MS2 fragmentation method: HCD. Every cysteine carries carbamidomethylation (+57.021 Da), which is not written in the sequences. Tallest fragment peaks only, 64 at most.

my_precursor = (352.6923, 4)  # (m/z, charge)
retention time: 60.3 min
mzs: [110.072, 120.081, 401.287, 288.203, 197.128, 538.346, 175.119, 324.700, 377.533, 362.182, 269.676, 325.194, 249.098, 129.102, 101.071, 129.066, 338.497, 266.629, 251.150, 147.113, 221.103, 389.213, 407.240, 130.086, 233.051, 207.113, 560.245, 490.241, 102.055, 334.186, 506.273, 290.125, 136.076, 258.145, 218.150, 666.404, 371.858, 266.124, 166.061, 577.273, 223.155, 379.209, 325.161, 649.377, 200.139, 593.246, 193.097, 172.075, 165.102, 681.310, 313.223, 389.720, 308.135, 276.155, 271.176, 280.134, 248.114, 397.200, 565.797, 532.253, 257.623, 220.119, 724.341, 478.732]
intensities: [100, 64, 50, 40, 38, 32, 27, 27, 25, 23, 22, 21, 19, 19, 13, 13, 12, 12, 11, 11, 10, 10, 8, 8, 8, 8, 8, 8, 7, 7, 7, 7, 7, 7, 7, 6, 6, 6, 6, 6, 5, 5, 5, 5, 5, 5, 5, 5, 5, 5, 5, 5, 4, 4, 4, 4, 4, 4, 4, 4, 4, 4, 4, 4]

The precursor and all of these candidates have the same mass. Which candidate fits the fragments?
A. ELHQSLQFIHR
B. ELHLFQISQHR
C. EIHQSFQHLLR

Selected: C, EIHQSFQHLLR. b and y ions matched in the spectrum: 3 for A, 2 for B and 8 for C.

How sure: 99%
Peak annotations:
y1	175.119
y2	288.203
y3	401.287
y4	538.346
y4(2+)	269.676
y5	666.404
y6(2+)	407.240
y9(3+)	389.213
y2-NH3	271.176
y5-NH3	649.377
y5-NH3(2+)	325.194
y8-NH3(2+)	506.273
b3-H2O	362.182
b4-H2O	490.241
b5-H2O	577.273
b6-H2O	724.341
a1	102.055
internal IH-CO	223.155
internal IH	251.150
internal HQ	266.124
internal IHQ	379.209
imm. Q	101.071
imm. H	110.072
imm. F	120.081